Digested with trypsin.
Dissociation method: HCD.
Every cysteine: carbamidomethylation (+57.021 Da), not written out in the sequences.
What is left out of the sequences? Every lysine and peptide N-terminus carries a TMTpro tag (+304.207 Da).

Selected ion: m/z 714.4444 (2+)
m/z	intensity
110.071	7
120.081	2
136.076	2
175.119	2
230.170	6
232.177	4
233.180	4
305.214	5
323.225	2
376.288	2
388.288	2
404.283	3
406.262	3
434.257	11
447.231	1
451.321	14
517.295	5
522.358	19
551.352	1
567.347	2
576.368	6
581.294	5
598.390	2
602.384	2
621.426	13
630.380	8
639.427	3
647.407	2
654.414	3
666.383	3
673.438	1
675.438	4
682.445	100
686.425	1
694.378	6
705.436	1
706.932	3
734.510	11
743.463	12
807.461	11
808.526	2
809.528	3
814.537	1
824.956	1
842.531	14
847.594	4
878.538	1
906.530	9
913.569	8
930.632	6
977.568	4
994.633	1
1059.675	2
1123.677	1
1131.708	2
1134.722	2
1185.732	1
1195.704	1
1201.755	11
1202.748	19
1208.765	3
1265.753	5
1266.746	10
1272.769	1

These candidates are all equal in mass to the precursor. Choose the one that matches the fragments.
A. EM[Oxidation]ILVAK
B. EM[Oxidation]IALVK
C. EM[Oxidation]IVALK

A.

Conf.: 99%
Peak annotations: 682.45 = parent-CH4SO++; 522.36 = y2; 842.53 = b5-CH4SO; 451.32 = y1; 621.43 = y3; 743.46 = b4-CH4SO; 734.51 = y4; 434.26 = b1; 807.46 = b4; 906.53 = b5; 630.38 = b3-CH4SO; 913.57 = b6-CH4SO; 694.38 = b3; 930.63 = y6-CH4SO; 581.29 = b2; 305.21 = intact tag; 517.30 = b2-CH4SO; 847.59 = y5; 977.57 = b6; 406.26 = a1; 666.38 = a3; 994.63 = y6; 705.44 = parent-H2O++; 878.54 = a5